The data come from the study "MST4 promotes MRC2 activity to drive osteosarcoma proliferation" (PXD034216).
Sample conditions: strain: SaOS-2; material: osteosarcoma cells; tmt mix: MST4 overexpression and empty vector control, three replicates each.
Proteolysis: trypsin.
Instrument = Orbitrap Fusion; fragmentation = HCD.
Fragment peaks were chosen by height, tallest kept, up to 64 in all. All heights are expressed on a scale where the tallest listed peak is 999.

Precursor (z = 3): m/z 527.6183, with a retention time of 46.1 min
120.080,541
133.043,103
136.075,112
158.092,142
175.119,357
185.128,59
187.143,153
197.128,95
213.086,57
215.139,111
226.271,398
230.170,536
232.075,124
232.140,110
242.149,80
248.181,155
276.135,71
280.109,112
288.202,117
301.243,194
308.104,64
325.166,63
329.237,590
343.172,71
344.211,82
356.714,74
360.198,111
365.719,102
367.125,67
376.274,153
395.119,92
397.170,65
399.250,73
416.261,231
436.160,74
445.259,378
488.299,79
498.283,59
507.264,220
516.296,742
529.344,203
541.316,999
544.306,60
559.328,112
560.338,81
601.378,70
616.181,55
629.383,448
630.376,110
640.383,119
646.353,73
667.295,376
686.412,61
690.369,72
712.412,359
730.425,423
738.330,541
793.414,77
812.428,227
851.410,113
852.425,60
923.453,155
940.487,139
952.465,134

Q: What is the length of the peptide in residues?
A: Number of residues: 12.

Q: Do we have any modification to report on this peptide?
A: Yes, it carries a TMT 6/10/11-plex tag on the N-terminus and carbamidomethylation on C8.

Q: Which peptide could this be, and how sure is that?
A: (+229.16)-NTALTLAC(+57.02)FQGR
Confidence in the match: very high

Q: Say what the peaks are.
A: 175.119: y(1); 232.140: y(2); 360.198: y(3); 507.264: y(4); 667.295: y(5); 738.330: y(6); 851.410: y(7); 952.465: y(8); 344.211: b(1); 445.259: b(2); 516.296: b(3); 629.383: b(4); 730.425: b(5); 158.092: y(1)-NH3; 343.172: y(3)-NH3; 498.283: b(3)-H2O; 712.412: b(5)-H2O; 488.299: a(3); 185.128: AL internal; 187.143: LT-CO internal; 197.128: LT-H2O internal; 215.139: LT internal; 232.075: AC(+57.02) internal; 276.135: FQ internal; 280.109: C(+57.02)F-CO internal; 308.104: C(+57.02)F internal; 436.160: C(+57.02)FQ internal; 120.080: immonium F; 133.043: immonium C(cam); 230.170: intact tag

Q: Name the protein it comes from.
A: Ankyrin repeat and KH domain-containing protein 1 (ANKHD1, Q8IWZ3), residues 1225 to 1236; it is shared, with other genes numbering 1.

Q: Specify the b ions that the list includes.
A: b1, b2, b3, b4 and b5.

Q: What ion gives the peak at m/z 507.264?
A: Ion y(4) is the peak at m/z 507.264: the last 4 residues (FQGR), charge 1+.

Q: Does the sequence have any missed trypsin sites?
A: Zero missed sites.